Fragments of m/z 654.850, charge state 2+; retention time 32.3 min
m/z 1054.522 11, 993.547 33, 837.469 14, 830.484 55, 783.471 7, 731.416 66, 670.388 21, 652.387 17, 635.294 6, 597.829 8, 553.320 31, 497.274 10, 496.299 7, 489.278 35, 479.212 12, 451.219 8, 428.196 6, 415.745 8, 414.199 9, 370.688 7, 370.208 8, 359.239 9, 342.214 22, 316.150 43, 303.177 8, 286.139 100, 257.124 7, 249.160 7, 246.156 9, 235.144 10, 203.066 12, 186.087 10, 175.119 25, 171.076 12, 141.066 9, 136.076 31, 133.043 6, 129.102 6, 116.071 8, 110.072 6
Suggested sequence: SDLYVK[GG]SVQR
ID confidence: secure
PTMs: a diglycine remnant of ubiquitin on K6 | Molecular formula: C56H93N17O19 | Theoretical neutral mass: 1307.6834 Da | Explained intensity: 51% | Bonds covered: 7 of 9 | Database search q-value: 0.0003 | Protein: Elongation factor 2 (A0A0F7SHF5) | Location: 416-425 | Protein's organism: Phaffia rhodozyma | Observed mass: 1307.685 Da
Fragment matches: 175.119: y1, 303.177: y2, 489.278: y4, 731.416: y5, 830.484: y6, 415.745: y6^2, 993.547: y7, 497.274: y7^2, 203.066: b2, 316.150: b3, 479.212: b4, 451.219: a4, 342.214: int(VK[GG]), 136.076: immonium Y
Apparently also in the isolation window: GGAGSGGGSC[Carbamidomethyl]YGC[Carbamidomethyl]GQVGHLAR (3+, m/z 655.62): 186.087: b3, 246.156: y2, 359.239: y3, 496.299: y4, 553.320: y5, 652.387: y6, 837.469: y8, 1054.522: y10

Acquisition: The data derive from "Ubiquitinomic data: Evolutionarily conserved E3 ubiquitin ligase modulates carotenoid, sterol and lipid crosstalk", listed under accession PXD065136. organism=Phaffia rhodozyma. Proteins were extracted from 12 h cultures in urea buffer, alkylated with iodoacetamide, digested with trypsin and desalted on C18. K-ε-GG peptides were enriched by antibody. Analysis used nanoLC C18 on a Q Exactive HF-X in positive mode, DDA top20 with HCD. Sample details: strain: CBS 6938; material: cells; time: 12 h culture; extract: K-ε-GG ubiquitin remnant peptide enrichment. The peptides come from proteins digested with trypsin. Fragmentation was carried out by HCD, with Q Exactive HF-X as the instrument.